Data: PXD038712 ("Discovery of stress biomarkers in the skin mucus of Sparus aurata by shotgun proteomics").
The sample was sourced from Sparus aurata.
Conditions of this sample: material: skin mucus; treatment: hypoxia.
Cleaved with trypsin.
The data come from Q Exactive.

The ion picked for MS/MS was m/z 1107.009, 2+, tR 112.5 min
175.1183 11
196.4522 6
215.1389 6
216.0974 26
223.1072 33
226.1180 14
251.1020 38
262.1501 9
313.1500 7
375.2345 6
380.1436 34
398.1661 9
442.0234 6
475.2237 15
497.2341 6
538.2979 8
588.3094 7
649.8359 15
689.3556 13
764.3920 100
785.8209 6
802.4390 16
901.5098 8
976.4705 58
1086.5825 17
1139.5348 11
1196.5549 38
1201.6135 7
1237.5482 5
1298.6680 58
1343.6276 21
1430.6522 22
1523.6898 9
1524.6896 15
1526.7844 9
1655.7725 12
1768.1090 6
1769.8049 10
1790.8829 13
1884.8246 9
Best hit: TNIDGGPQSFGYPDPEYLSR, probability 0.99
PTMs: none | Protein match: E3 ubiquitin-protein ligase (LOC115584388, A0A671XRB0) | Neutral mass: 2212.003 Da
Assignments:
m/z 175.1183: y1
m/z 216.0974: b2
m/z 226.1180: int. PQ
m/z 262.1501: y2
m/z 313.1500: int. PQS
m/z 375.2345: y3
m/z 538.2979: y4
m/z 764.3920: y6
m/z 976.4705: y8
m/z 1139.5348: y9
m/z 1196.5549: y10
m/z 1237.5482: b12
m/z 1343.6276: y11
m/z 1430.6522: y12
m/z 1655.7725: y14
m/z 1769.8049: y16
m/z 1884.8246: y17